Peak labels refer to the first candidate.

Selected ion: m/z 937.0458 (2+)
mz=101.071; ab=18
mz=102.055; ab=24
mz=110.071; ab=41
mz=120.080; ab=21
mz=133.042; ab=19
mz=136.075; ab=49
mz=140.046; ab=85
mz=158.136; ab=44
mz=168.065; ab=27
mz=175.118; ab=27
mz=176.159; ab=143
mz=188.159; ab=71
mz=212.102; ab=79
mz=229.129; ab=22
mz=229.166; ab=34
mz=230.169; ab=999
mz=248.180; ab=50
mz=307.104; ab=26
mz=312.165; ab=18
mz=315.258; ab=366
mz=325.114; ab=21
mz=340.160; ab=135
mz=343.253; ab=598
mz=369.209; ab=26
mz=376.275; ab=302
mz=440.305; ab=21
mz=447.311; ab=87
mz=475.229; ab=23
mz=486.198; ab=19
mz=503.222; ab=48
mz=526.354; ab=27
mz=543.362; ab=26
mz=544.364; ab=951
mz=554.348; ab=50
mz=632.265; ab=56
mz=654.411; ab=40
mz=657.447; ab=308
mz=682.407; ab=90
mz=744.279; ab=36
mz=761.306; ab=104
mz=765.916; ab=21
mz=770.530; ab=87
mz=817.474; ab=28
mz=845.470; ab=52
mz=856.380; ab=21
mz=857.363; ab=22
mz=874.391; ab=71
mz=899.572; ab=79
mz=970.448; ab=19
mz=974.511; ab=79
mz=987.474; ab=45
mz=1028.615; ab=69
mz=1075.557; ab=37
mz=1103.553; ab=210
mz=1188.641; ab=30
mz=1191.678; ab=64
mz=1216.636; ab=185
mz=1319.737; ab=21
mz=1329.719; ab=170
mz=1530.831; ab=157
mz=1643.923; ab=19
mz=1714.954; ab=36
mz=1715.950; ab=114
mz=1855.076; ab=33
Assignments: y1 at 376.275, y2 at 447.311, y3 at 544.364, y4 at 657.447, y5 at 770.530, y6 at 899.572, y7 at 1028.615, y8 at 1191.678, y9 at 1319.737, y11 at 1530.831, y11(2+) at 765.916, b1 at 343.253, b2 at 440.305, b3 at 554.348, b4 at 682.407, b5 at 845.470, b6 at 974.511, b7 at 1103.553, b8 at 1216.636, b9 at 1329.719, a1 at 315.258, a3 at 526.354, a4 at 654.411, a5 at 817.474, a7 at 1075.557, a8 at 1188.641, int PN at 212.102, int PNQ at 340.160, int PNQY at 503.222, int PNQYE at 632.265, int PNQYEE at 761.306, Q immonium at 101.071, E immonium at 102.055, Y immonium at 136.075, whole tag at 230.169
Candidate: [TMT6plex]-LPNQYEEILPAK[TMT6plex]
Chance of being right: 99%
Modified residues: a TMT 6/10/11-plex tag on the N-terminus and a TMT 6/10/11-plex tag on K12 | Formula: C81[13C]8H143N17[15N]2O24 | Theoretical neutral mass: 1872.0762 Da | Precursor error: +0.4 ppm | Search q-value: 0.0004 | Species: Nematostella vectensis | Observed mass: 1872.077 Da

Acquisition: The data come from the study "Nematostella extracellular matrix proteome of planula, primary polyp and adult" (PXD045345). The analysed material came from Nematostella vectensis. Experimental condition: material: decellularized mesoglea (extracellular matrix). Protein cleavage by trypsin. Instrument of acquisition: Q Exactive.